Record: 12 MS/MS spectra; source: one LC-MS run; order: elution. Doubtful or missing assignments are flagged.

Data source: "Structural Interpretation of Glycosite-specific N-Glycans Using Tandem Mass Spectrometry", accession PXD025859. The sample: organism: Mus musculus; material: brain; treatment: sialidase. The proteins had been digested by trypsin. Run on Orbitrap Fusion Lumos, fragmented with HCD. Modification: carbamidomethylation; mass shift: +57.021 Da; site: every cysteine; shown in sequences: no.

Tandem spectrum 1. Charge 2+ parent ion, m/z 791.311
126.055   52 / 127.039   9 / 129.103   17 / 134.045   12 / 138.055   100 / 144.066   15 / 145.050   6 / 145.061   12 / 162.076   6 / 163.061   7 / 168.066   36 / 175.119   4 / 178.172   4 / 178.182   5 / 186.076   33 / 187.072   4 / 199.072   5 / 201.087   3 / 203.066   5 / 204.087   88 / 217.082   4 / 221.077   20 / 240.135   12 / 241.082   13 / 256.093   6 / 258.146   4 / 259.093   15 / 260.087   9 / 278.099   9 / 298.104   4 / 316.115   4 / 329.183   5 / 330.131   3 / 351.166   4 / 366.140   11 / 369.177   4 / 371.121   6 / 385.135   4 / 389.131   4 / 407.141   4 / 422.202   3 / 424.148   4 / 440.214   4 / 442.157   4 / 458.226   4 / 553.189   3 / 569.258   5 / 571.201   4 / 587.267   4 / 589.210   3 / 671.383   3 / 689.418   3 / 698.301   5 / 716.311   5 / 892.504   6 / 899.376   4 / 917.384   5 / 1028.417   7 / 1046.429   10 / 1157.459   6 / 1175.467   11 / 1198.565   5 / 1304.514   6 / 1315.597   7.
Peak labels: y1 = 134.045 | y2 = 221.077 | y3 = 278.099 | y4 = 407.141 | b2 = 258.146 | b3 = 329.183 | b4 = 458.226 | b5 = 587.267 | b6 = 716.311 | b9 = 917.384 | b10 = 1046.429 | b11 = 1175.467 | b12 = 1304.514 | y2-H2O = 203.066 | y3-H2O = 260.087 | y4-H2O = 389.131 | b2-H2O = 240.135 | b4-H2O = 440.214 | b5-H2O = 569.258 | b6-H2O = 698.301 | b9-H2O = 899.376 | b10-H2O = 1028.417 | b11-H2O = 1157.459 | internal EEG-H2O = 298.104 | internal EEG = 316.115 | internal AEE = 330.131
What it could be:
#1 EKAEEEGGSEEEGSD (confidence 99%)
Calculated monoisotopic mass: 1580.5962 Da; Explained intensity: 25%; Bond coverage: 11 of 14; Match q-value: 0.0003; Protein: Neurofilament medium polypeptide (Nefm, P08553); Neutral mass: 1580.607 Da; Cleavage: one end was not made by the enzyme

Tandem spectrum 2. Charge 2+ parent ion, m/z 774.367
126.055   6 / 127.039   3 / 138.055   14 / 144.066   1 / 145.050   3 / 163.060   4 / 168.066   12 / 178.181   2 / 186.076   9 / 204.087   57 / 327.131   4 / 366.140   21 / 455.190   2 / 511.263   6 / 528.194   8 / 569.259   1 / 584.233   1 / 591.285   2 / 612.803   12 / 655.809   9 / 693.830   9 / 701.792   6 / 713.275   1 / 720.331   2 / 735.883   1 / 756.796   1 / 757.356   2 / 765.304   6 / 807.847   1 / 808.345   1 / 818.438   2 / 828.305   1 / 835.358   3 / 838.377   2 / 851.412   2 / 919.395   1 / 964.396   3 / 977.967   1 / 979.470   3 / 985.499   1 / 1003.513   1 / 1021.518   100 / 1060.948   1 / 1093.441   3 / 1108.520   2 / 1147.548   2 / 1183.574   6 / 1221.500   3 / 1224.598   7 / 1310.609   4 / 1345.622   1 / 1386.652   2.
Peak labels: y9 = 851.412 | y11 = 979.470 | y12 = 1108.520 | b6 = 569.259
What it could be:
#1 PAAEAEGASASSTSSPK (confidence 55%)
#2 anything else (confidence 45%)
Neutral mass: 1546.719 Da

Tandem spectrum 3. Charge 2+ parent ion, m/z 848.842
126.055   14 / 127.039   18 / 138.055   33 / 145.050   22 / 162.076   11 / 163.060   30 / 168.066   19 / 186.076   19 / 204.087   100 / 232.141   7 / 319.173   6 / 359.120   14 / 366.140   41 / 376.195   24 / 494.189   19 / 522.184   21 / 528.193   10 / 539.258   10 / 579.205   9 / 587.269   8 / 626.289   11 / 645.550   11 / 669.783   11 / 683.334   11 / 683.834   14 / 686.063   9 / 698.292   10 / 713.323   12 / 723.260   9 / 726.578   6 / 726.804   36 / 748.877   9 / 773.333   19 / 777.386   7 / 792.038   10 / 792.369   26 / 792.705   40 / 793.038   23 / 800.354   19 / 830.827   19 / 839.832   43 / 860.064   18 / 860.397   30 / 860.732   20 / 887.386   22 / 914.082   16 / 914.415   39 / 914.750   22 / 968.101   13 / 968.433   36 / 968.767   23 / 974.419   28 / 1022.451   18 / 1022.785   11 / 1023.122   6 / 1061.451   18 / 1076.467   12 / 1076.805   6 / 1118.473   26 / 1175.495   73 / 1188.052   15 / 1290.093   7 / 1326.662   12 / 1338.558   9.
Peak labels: y2 = 232.141 | y3 = 319.173 | y4 = 376.195 | y5 = 539.258 | y6 = 626.289 | y7 = 713.323 | y8 = 800.354 | y9 = 887.386 | y10 = 974.419 | y11 = 1061.451 | y12 = 1118.473 | y13 = 1175.495 | y14 = 1338.558 | y14 2+ = 669.783 | y15 2+ = 698.292 | y16 2+ = 726.804 | b4 = 359.120 | b5 = 522.184 | b6 = 579.205 | b8 = 723.260 | a5 = 494.189 | precursor-H2O 2+ = 839.832
What it could be:
#1 N(+0.98)Q(+0.98)GGYGGSSSSSSYGSGR (confidence 99%)
Calculated monoisotopic mass: 1695.6609 Da; Explained intensity: 34%; Bond coverage: 15 of 17; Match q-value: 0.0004; Neutral mass: 1695.669 Da

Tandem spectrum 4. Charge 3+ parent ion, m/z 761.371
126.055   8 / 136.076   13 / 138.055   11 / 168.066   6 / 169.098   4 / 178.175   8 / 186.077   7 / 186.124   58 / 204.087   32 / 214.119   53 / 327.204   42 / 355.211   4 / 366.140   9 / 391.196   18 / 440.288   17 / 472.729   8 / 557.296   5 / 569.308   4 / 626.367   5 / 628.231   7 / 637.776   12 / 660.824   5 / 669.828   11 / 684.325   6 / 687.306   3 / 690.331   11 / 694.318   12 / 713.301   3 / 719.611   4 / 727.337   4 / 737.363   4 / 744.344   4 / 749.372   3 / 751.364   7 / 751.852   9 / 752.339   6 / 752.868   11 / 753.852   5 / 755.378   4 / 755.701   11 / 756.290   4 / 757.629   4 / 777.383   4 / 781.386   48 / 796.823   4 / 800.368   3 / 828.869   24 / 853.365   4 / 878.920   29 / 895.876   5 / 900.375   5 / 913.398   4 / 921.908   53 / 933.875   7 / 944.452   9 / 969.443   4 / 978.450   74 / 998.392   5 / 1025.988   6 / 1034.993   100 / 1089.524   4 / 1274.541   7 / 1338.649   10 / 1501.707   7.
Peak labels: y3 = 355.211 | y5 = 569.308 | y7 = 781.386 | y7 2+ = 391.196 | y8 = 944.452 | y8 2+ = 472.729 | y15 2+ = 828.869 | y16 2+ = 921.908 | y17 2+ = 978.450 | y18 2+ = 1034.993 | y18 3+ = 690.331 | b2 = 214.119 | b3 = 327.204 | b4 = 440.288 | b5 = 626.367 | b12 = 1338.649 | b12 2+ = 669.828 | b13 = 1501.707 | b13 2+ = 751.364 | y16-NH3 2+ = 913.398 | y17-H2O 2+ = 969.443 | y18-H2O 2+ = 1025.988 | b12-H2O 2+ = 660.824 | a2 = 186.124 | imm(Y) = 136.076
What it could be:
#1 NVIIWGNHSSTQ(+0.98)YPDVN(+0.98)HAK (confidence 45%)
#2 NVIIWGN(+0.98)HSSTQYPDVN(+0.98)HAK (confidence 45%)
The peaks do not settle the modification site.
Neutral mass: 2281.091 Da

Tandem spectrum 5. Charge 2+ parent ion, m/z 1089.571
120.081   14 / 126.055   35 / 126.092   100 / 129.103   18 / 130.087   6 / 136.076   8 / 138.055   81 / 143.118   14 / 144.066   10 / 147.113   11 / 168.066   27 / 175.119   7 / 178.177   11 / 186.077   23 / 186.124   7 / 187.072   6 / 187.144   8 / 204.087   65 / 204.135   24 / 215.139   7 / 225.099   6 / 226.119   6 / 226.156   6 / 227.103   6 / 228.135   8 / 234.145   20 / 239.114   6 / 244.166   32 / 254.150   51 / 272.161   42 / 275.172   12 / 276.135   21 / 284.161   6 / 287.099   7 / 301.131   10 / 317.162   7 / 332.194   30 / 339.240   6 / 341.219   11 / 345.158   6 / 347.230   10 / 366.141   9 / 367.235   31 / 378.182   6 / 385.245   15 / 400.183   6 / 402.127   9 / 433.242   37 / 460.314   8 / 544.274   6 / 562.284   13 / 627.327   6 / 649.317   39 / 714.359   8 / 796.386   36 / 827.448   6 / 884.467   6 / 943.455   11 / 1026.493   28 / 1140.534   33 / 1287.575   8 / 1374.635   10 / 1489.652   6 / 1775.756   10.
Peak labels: y1 = 147.113 | y2 = 234.145 | y3 = 347.230 | y4 = 460.314 | b2 = 276.135 | b5 = 627.327 | b6 = 714.359 | b7 = 827.448 | b8 = 884.467 | y1-H2O = 129.103 | y1-NH3 = 130.087 | imm(F) = 120.081
What it could be:
#1 FQLTHSLGGGTGSGM(+15.99)GTLLISK (confidence 45%)
#2 FQLTHSLGGGTGSGM(+15.99)GTLLLSK (confidence 45%)
I/L variants: identical fragment masses.
Neutral mass: 2177.127 Da

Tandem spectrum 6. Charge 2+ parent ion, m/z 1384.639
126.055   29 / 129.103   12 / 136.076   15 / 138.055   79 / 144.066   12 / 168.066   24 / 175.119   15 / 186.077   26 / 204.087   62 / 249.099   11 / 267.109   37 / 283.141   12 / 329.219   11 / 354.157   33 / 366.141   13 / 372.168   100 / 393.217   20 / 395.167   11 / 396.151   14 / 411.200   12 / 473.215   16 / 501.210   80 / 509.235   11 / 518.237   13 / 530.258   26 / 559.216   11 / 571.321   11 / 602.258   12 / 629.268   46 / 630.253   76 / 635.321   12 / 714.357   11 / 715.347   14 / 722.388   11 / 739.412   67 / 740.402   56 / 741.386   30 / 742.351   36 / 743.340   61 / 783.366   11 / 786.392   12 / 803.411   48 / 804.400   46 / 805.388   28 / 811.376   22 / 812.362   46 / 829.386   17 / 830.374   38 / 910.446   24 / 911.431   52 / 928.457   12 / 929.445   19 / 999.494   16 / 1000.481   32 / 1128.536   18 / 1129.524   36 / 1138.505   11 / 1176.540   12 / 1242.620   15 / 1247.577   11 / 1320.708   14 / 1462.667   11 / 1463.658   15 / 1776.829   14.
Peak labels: y3 = 393.217 | y5 = 635.321 | y7 = 803.411 | b3 = 372.168 | b4 = 501.210 | b5 = 630.253 | b6 = 743.340 | b7 = 830.374 | b8 = 929.445 | b9 = 1000.481 | b10 = 1129.524 | b11 = 1242.620 | y1-H2O = 129.103 | y3-CH4SO = 329.219 | y5-CH4SO = 571.321 | y7-CH4SO = 739.412 | y7-NH3 = 786.392 | y13-CH4SO = 1462.667 | y14-H2O 2+ = 811.376 | b3-H2O = 354.157 | b7-H2O = 812.362 | b8-H2O = 911.431 | a4 = 473.215 | a5 = 602.258 | a6 = 715.347 | internal HE-H2O = 249.099 | internal HE = 267.109 | internal PAN = 283.141 | internal HEQ(+0.98) = 396.151 | internal PANQ = 411.200 | internal HEQ(+0.98)L = 509.235 | internal YHEQ(+0.98) = 559.216 | imm(Y) = 136.076 | y13-CH4SO isotope = 1463.658
What it could be:
#1 AYHEQ(+0.98)LSVAEITN(+0.98)ACFEPANQM(+15.99)VK (confidence 75%)
#2 AYHEQ(+0.98)LSVAEITNACFEPANQ(+0.98)M(+15.99)VK (confidence 15%)
The peaks do not settle the modification site.
Neutral mass: 2767.263 Da

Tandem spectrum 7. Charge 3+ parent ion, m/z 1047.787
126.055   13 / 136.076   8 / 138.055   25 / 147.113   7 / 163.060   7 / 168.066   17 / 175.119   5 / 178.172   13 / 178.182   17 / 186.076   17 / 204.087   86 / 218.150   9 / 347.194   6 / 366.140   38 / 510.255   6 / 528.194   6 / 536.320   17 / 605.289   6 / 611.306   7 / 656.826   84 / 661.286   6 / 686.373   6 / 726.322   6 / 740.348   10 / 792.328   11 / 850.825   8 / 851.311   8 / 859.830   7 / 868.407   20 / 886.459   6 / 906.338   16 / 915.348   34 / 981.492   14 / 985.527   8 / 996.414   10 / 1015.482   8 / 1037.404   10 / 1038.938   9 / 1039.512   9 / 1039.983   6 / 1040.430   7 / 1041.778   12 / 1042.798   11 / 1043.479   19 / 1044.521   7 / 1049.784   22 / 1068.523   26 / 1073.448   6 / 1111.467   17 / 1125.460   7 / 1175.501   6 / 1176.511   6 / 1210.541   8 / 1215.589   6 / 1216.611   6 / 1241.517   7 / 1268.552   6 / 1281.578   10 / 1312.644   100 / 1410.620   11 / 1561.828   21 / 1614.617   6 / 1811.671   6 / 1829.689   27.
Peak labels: no ion series assigned
What it could be: not identified
Neutral mass: 3140.339 Da

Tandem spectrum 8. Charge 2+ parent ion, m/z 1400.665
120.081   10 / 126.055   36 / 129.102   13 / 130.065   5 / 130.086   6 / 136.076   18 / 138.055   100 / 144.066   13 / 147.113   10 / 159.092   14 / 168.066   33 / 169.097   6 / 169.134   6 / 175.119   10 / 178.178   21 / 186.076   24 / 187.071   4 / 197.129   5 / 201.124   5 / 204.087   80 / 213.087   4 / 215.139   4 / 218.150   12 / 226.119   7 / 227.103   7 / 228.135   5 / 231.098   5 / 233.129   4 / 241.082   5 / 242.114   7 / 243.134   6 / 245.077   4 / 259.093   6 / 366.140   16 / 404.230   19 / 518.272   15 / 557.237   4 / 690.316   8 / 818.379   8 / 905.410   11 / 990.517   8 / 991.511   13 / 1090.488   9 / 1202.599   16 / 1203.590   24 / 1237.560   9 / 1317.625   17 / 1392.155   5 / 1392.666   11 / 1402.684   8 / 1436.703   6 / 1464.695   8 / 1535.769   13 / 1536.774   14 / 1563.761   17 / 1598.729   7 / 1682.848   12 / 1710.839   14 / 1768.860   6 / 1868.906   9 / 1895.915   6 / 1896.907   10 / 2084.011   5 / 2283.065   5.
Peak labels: y1 = 147.113 | y2 = 218.150 | y3 = 404.230 | y4 = 518.272 | y6 = 690.316 | y8 = 818.379 | y9 = 905.410 | y11 = 1090.488 | y12 = 1237.560 | y15 = 1598.729 | b3 = 242.114 | b9 = 990.517 | b11 = 1202.599 | b12 = 1317.625 | b13 = 1464.695 | b14 = 1563.761 | b15 = 1710.839 | b17 = 1895.915 | b22 = 2283.065 | y1-H2O = 129.102 | y1-NH3 = 130.086 | y2-NH3 = 201.124 | b6-NH3 = 557.237 | a13 = 1436.703 | a14 = 1535.769 | precursor-NH3 2+ = 1392.155 | imm(F) = 120.081 | imm(W) = 159.092 | precursor-NH3 2+ isotope = 1392.666 | a14 isotope = 1536.774 | b17 isotope = 1896.907
What it could be:
#1 SGPFGQIFRPDN(+0.98)FVFGQSGAGN(+0.98)NWAK (confidence 95%)
Calculated monoisotopic mass: 2799.3041 Da; Explained intensity: 38%; Bond coverage: 14 of 25; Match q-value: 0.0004; Neutral mass: 2799.315 Da

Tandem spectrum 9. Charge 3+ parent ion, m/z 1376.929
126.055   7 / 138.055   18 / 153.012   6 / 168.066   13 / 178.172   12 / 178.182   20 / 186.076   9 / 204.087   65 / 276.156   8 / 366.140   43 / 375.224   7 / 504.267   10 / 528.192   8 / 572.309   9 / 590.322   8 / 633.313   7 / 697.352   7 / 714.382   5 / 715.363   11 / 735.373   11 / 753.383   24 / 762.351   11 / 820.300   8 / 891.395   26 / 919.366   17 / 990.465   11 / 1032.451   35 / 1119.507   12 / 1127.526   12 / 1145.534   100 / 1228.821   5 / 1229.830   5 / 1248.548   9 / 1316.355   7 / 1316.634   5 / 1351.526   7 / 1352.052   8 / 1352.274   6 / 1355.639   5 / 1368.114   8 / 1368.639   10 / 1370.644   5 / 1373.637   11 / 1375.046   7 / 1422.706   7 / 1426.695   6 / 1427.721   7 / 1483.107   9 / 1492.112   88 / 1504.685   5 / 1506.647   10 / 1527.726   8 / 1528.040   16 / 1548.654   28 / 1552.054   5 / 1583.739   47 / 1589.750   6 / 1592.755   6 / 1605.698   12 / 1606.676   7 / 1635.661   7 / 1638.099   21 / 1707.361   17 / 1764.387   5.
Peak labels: y2 = 276.156 | y3 = 375.224 | y4 = 504.267 | y5 = 633.313 | y6 = 762.351 | y7 = 891.395 | y8 = 990.465 | y9 = 1119.507 | y10 = 1248.548 | y12 = 1506.647 | y21 2+ = 1351.526 | y24 2+ = 1492.112 | y25 2+ = 1548.654 | b8 = 820.300 | b9 = 919.366 | b10 = 1032.451 | b11 = 1145.534 | y24-H2O 2+ = 1483.107 | b11-H2O = 1127.526
What it could be:
#1 GMQAMDGEVLLPALYEEEEEEEEEEEEVEEEQ(+0.98)VEK picked at isotope +1 (confidence 90%)
Calculated monoisotopic mass: 4126.7294 Da; Explained intensity: 43%; Bond coverage: 15 of 34; Protein: Coiled-coil domain containing 136 (Ccdc136, E9QP94); Neutral mass: 4127.765 Da (M+1 peak)

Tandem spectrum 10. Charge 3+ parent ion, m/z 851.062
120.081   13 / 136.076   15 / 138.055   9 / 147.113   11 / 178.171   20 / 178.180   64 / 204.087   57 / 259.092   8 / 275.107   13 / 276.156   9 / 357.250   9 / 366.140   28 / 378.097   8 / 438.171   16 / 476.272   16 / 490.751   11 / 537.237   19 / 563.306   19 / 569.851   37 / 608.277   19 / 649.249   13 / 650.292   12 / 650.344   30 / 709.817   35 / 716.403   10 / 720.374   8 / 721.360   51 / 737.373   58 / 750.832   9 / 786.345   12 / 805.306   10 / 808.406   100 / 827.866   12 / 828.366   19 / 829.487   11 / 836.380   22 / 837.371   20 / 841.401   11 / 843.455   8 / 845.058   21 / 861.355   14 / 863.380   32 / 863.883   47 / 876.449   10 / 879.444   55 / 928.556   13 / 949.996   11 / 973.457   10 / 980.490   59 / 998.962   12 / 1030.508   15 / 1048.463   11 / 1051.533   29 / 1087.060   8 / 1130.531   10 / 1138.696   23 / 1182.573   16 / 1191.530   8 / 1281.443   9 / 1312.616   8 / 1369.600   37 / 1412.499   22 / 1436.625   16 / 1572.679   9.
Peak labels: no ion series assigned
What it could be: unassigned
Neutral mass: 2550.164 Da

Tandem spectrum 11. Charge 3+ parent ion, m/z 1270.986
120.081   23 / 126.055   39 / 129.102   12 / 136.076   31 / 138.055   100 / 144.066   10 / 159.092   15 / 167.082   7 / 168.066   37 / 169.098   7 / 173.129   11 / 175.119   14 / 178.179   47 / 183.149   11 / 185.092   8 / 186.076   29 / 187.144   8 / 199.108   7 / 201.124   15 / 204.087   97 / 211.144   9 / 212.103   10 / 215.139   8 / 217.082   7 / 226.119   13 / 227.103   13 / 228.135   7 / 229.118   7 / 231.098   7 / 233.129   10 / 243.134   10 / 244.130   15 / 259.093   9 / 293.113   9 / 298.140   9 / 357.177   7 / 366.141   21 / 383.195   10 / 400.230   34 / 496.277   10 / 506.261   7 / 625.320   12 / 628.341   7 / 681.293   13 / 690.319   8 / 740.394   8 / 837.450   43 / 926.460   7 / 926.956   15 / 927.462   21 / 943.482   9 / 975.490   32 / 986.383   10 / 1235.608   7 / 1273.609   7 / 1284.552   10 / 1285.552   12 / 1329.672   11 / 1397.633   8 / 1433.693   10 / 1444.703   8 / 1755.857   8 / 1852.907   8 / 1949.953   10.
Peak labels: no ion series assigned
What it could be: no peptide assigned
Neutral mass: 3809.936 Da

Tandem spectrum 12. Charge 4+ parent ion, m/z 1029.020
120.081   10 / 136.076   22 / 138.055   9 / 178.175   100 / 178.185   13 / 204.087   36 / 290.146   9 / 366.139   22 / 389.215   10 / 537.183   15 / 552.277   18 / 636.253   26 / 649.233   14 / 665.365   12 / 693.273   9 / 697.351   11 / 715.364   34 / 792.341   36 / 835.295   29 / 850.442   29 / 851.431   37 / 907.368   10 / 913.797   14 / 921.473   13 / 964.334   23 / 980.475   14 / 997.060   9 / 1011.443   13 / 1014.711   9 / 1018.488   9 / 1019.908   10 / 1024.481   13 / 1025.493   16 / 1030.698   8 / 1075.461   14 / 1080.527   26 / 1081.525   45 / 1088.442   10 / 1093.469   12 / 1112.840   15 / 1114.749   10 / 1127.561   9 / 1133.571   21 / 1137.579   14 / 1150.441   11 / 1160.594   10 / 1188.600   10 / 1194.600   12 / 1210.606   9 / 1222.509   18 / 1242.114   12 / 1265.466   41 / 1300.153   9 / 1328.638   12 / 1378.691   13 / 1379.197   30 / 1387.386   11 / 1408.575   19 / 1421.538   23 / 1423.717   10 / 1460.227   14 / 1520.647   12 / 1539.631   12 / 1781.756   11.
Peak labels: y2 = 290.146 | y3 = 389.215 | y4 = 552.277 | y5 = 665.365 | y7 = 851.431 | y8 = 980.475 | y9 = 1081.525 | y10 = 1194.600 | y30 3+ = 1133.571 | b7 = 715.364 | b20 2+ = 1080.527 | b26 2+ = 1378.691 | b27 2+ = 1460.227 | b7-H2O = 697.351 | imm(Y) = 136.076 | b26 2+ isotope = 1379.197
What it could be:
#1 N(+0.98)GSITQIPILTMPNDDITHPIPDLTGYITEGQ(+0.98)IYVDR (confidence 70%)
#2 NGSITQ(+0.98)IPILTMPNDDITHPIPDLTGYITEGQ(+0.98)IYVDR (confidence 15%)
#3 anything else (confidence 15%)
The peaks do not settle the modification site.
Neutral mass: 4112.051 Da